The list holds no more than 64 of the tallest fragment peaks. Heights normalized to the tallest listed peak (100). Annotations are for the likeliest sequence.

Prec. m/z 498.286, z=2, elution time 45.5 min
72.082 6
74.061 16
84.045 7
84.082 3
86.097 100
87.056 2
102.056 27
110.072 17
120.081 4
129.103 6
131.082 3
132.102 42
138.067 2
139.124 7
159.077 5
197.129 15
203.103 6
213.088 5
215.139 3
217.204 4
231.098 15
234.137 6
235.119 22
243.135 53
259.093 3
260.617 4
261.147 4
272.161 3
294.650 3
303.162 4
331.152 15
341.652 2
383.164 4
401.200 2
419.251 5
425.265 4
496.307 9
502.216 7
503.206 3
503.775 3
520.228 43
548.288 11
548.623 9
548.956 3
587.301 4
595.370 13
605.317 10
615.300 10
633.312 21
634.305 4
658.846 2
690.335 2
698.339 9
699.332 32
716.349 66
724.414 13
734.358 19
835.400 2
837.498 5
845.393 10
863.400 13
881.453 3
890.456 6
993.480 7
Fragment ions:
132.10 → y1
425.27 → y3
595.37 → y5
724.41 → y6
837.50 → y7
419.25 → y7 2+
159.08 → b2
272.16 → b3
401.20 → b4
131.08 → a2
72.08 → V immonium
84.05 → E-H2O immonium
86.10 → L/I immonium
102.06 → E immonium
110.07 → H immonium
Interpretation: SALEVAHRL (prob. 99%)
Modified residues: none | Molecular formula: C43H74N14O13 | Calculated mass: 994.5560 Da | Matched intensity: 33% | Bonds covered: 5 of 8 | Organism: Homo sapiens | Observed mass: 994.557 Da | Stretches of unproven order: S1-A2, V5-A6, H7-R8

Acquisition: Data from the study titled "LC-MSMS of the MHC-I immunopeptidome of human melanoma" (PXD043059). The origin of the sample is Homo sapiens. No protease was used to prepare these peptides. Instrument used: orbitrap.